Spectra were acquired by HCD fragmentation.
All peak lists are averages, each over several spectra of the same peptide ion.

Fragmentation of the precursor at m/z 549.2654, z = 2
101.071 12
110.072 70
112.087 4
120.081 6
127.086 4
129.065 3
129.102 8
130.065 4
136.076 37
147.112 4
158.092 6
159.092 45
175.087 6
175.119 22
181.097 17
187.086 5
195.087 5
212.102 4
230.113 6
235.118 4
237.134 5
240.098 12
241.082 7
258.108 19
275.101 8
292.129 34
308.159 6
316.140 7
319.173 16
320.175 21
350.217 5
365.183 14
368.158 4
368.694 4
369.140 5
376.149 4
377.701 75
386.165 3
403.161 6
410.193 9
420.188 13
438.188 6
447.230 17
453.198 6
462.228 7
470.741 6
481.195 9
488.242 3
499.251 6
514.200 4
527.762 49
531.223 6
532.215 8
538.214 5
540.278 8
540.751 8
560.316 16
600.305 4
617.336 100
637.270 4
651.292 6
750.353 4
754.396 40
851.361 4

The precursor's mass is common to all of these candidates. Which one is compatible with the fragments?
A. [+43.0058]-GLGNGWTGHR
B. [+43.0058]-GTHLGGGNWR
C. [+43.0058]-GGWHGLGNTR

It is C, [+43.0058]-GGWHGLGNTR. The matched b and y ions number 3 for A, 3 for B and 10 for C.

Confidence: high, 99%
Fragment matches: 175.119 y1+, 447.230 y4+, 560.316 y5+, 617.336 y6+, 754.396 y7+, 377.701 y7++, 470.741 y8++, 499.251 y9++, 481.195 b4+, 538.214 b5+, 158.092 y1-NH3+, 600.305 y6-NH3+, 368.694 y7-H2O++, 316.140 a3+, 453.198 a4+, 540.751 precursor-NH3++, 195.087 internal-HG, 438.188 internal-GWHG, 110.072 imm. H, 112.087 imm. R-NH3, 159.092 imm. W